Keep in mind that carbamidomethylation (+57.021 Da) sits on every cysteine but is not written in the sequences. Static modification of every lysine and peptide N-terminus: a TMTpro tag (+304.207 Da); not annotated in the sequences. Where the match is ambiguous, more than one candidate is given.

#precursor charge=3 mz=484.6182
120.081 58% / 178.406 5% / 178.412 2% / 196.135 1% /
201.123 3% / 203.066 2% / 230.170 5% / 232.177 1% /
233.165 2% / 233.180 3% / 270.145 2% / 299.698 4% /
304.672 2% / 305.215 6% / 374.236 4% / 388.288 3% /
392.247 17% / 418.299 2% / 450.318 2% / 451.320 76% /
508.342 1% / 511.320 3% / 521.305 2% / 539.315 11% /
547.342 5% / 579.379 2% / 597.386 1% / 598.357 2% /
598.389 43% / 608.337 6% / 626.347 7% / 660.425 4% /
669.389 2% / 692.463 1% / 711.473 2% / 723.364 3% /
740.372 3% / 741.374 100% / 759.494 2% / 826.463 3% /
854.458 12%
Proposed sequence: SFSDLFK (confident)
Mods: only the fixed ones; Precursor mass error: +0.7 ppm; Cleavages seen: 6 of 6; Source protein: Transforming acidic coiled-coil-containing protein 3 (TACC3, Q9Y6A5); Residues: 721-727; Protein's organism: Homo sapiens; Measured neutral mass: 1450.833 Da; Order taken from the database: none
Peak labels: 451.320 y1; 598.389 y2; 299.698 y2^2; 711.473 y3; 392.247 b1; 539.315 b2; 626.347 b3; 741.374 b4; 854.458 b5; 521.305 b2-H2O; 608.337 b3-H2O; 723.364 b4-H2O; 511.320 a2; 598.357 a3; 826.463 a5; 203.066 SD internal; 120.081 Imm-F; 305.215 cleaved tag

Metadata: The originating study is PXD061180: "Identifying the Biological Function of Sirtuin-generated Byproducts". Material from Homo sapiens was analysed. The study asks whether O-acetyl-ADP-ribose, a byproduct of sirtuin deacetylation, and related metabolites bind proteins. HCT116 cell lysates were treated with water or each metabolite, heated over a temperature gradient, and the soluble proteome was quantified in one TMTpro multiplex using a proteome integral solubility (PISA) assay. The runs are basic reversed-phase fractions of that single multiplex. Conditions of this sample: strain: HCT116; material: cell lysate; extract: soluble fraction after 48-58 °C heat gradient; multiplexed treatments: water control, O-acetyl-ADP-ribose, ADP-ribose, nicotinamide, NAD, AMP (1 mM each). The proteins were cleaved with trypsin. Mass spectrometer: Orbitrap Fusion Lumos. Fragmentation method: HCD.